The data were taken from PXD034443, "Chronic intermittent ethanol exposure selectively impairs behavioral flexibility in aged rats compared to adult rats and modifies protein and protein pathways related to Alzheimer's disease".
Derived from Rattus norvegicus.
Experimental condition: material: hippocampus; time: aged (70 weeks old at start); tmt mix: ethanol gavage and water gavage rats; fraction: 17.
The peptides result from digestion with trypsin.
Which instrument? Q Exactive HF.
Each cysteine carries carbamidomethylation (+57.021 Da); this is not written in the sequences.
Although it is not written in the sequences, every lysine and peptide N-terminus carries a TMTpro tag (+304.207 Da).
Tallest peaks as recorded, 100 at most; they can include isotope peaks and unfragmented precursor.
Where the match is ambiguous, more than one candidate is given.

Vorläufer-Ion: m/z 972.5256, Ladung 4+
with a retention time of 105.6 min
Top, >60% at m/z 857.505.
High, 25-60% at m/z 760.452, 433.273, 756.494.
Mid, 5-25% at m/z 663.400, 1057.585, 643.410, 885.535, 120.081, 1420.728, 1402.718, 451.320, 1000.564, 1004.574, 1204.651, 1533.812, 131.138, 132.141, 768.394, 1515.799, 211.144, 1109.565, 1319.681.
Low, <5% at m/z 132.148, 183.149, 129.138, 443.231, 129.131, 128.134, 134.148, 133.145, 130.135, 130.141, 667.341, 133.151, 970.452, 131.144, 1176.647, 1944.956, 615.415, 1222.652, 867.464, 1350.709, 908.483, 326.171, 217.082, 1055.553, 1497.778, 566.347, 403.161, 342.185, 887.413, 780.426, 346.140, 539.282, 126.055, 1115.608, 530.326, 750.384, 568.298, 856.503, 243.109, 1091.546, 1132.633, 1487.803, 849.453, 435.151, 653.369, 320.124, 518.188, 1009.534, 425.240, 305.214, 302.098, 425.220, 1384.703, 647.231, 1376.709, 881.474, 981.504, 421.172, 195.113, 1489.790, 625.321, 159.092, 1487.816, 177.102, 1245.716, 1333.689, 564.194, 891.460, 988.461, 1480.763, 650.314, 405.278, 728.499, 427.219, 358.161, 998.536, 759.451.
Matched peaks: y1 +K = 451.320; y2 +D = 566.347; y3 +P = 663.400; y4 +P = 760.452; y5 +P = 857.505; y6 +F = 1004.574; y7 +Q = 1132.633; y8 +L = 1245.716; y10 +NQ = 1487.816; b1 +Q = 433.273; b2 +P = 530.326; b3 +L = 643.410; b4 +L = 756.494; b5 +E = 885.535; b6 +D = 1000.564; b7 +G = 1057.585; b8 +F = 1204.651; b9 +D = 1319.681; b10 +T = 1420.728; b11 +I = 1533.812; y7-NH3 = 1115.608; y15-NH3^2 = 998.536; b10-H2O = 1402.718; b11-H2O = 1515.799; a1 = 405.278; a3 = 615.415; a4 = 728.499; internal PL-CO = 183.149; internal PP = 195.113; internal PL = 211.144; internal DT = 217.082; internal NQ = 243.109; internal EDG = 302.098; internal DGF = 320.124; internal PLD = 326.171; internal PLM = 342.185; internal LED = 358.161; internal GFDT = 421.172; internal PLDV = 425.240; internal DTIP = 427.219; internal DGFD = 435.151; internal PLMT = 443.231; internal PLDVN = 539.282; internal PLLED = 568.298; internal PLLEDG = 625.321; internal PLMTPL = 653.369; internal PLDVNQ = 667.341; immonium F = 120.081; tag ion = 305.214; reporter = 128.134; reporter = 129.131; reporter = 129.138; reporter = 130.135; reporter = 130.141; reporter = 131.138; reporter = 131.144; reporter = 132.141; reporter = 132.148; reporter = 133.145; reporter = 133.151; reporter = 134.148
Call: QPLLEDGFDTIPLMTPLDVNQLQFPPPDK
Confidence in the match: 99%
Chemical formula: C166[13C]14H282N36[15N]4O52S; Theoretical neutral mass: 3886.0724 Da; Precursor error: +0.2 ppm; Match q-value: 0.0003; Protein match: Neuronal vesicle trafficking-associated protein 1 (Nsg1, P02683); Protein positions: 15-43; Protein's organism: Rattus norvegicus